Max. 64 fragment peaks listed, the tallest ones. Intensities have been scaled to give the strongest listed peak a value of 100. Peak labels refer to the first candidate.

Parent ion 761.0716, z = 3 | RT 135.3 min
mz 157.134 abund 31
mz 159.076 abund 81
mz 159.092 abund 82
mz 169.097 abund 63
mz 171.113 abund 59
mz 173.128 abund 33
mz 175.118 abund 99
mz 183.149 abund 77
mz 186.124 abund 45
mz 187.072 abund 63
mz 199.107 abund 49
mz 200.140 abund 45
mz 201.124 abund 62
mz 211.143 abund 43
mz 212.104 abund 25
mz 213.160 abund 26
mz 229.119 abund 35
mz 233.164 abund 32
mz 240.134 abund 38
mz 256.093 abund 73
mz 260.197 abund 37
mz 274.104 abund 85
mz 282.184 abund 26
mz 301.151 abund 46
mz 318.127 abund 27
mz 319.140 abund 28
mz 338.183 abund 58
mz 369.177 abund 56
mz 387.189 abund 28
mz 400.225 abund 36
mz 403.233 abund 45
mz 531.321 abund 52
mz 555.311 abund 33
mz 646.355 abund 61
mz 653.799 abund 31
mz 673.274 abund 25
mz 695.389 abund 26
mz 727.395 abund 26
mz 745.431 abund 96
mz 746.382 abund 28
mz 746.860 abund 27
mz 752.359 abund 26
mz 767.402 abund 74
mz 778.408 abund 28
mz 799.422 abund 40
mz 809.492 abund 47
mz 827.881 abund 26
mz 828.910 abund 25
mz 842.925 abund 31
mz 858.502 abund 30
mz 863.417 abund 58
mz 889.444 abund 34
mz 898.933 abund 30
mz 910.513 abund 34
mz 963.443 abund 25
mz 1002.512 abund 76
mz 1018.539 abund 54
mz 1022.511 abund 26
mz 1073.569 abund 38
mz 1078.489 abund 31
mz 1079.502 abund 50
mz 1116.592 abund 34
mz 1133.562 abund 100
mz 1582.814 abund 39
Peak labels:
260.197  y2
809.492  y7
1582.814  y14
187.072  b2
274.104  b3
387.189  b4
256.093  b3-H2O
369.177  b4-H2O
1002.512  b19-H2O^2+
159.076  a2
403.233  internal LFAA
673.274  internal PTSEEE
Rank 1: DASLIAKPTSEEETFLFAAIK, high
PTMs: none
Elemental formula: C104H165N23O34
Calculated monoisotopic mass: 2280.1889 Da
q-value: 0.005
Observed mass: 2280.193 Da
Residues the ladder does not order: D1-A2, I5-K7, P8-T14, F15-A19, I20-K21

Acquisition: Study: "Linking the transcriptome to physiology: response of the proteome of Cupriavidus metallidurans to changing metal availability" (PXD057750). The sample comes from Cupriavidus metallidurans CH34. Conditions of this sample: medium: Tris-buffered mineral salt medium with sodium gluconate. The peptides come from proteins digested with trypsin. MS instrument: Orbitrap Exploris 480 | fragmentation: HCD.